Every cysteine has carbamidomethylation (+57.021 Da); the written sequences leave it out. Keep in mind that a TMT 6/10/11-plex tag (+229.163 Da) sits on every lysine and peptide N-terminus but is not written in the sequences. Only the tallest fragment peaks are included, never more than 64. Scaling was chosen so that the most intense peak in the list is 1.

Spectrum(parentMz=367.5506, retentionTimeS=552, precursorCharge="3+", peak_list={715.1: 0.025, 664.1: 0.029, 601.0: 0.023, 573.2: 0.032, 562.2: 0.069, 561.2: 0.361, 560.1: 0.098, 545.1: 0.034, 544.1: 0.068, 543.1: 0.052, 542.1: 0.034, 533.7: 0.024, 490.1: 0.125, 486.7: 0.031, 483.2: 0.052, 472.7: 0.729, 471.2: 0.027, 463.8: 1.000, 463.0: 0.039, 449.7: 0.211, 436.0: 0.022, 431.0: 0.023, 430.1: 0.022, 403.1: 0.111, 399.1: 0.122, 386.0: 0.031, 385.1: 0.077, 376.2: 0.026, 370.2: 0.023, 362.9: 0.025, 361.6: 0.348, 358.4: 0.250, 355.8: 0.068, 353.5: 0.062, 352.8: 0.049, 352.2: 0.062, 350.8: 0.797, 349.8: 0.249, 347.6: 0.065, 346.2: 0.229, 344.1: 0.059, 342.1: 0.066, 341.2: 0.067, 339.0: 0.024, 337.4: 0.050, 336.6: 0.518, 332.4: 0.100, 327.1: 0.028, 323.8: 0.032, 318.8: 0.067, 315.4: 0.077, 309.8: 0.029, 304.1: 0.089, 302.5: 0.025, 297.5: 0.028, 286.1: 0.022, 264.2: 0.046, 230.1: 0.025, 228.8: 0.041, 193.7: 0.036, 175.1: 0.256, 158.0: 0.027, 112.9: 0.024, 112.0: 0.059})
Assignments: 175.1 is y1 +R, 304.1 is y2 +E, 403.1 is y3 +V, 490.1 is y4 +S, 358.4 is y6++ +PQ, 483.2 is b2 +RP, 349.8 is b4++ +QS, 399.1 is b5++ +V, 463.8 is b6++ +E, 361.6 is precursor-H2O+++
Putative peptide: RPQSVER
Assignment confidence: 0.98
Formula: C43[13C]4H82N15[15N]O14
Monoisotopic mass: 1099.6301 Da
Bond coverage: 6 of 6
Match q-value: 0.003
Protein's organism: Mus musculus
Residues whose order the peaks leave open: none

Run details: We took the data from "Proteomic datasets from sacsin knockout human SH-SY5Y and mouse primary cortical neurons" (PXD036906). Species: Mus musculus. The peptides come from proteins digested with trypsin. Fragmentation type: CID. Fragment m/z values are accurate only to about 0.5.